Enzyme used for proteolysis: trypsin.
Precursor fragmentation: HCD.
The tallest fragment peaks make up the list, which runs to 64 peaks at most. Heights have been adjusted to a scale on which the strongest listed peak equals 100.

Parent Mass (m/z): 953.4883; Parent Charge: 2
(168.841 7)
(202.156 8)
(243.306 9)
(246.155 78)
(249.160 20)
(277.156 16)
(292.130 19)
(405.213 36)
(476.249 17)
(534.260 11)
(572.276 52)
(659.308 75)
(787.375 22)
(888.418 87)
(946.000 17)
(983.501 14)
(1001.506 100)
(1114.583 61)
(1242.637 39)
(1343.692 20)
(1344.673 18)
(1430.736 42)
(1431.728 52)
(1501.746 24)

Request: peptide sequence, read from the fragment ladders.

With m/z 953.4883 and charge 2+, the precursor has a neutral mass of 1904.962 Da.

From a start of water plus a proton (19.018), the y ions read from the C-terminal end:
y2 246.155: +227.137 = perhaps A + R, or L/I + N, or Q + V (order unknown)
y? 572.276: +326.121 = maybe Y + Y
y? 659.308: +87.032 = S
y? 787.375: +128.067 = Q
y? 888.418: +101.043 = T
y? 1001.506: +113.088 = L/I
y? 1114.583: +113.077 = L/I
y? 1242.637: +128.054 = Q
y? 1343.692: +101.055 = T
y? 1430.736: +87.044 = S
Beyond the last y ion, up to the whole peptide (MH+): 475.23 = a gap of unknown composition

b fragments, read from the N-terminus, starting with one proton (1.007):
b2 277.156: +276.149 = perhaps L/I + Y (order unknown)
b3 405.213: +128.057 = Q
b4 476.249: +71.036 = A
b? 1431.728: +955.479 = a gap of unknown composition

The complement of y 572.276 lies 97.03 from b 1431.728: P
The complement of y 246.155 lies 229.09 from b 1431.728: perhaps Q + T (order unknown)

Together the steps give [276.149 Da]QASTQLLTQSP[229.09 Da][227.137 Da], with each open stretch written as its mass. Each L may be isoleucine.

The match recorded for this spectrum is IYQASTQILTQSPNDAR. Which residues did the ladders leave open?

- IY: calculated 276.147, observed 276.149
- ND: calculated 229.070, observed 229.09
- AR: calculated 227.138, observed 227.137
Its calculated mass is 1904.959 Da, and the precursor gives 1904.962.

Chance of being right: 99%
Interpreted peaks:
y9: 1001.51
y8: 888.42
y2: 246.16
y6: 659.31
y10: 1114.58
y5: 572.28
b13: 1431.73
y13: 1430.74
y11: 1242.64
b3: 405.21
y14: 1501.75
y7: 787.38
a2: 249.16
y12: 1343.69
internal YQ: 292.13
b4: 476.25
b2: 277.16
y9-H2O: 983.50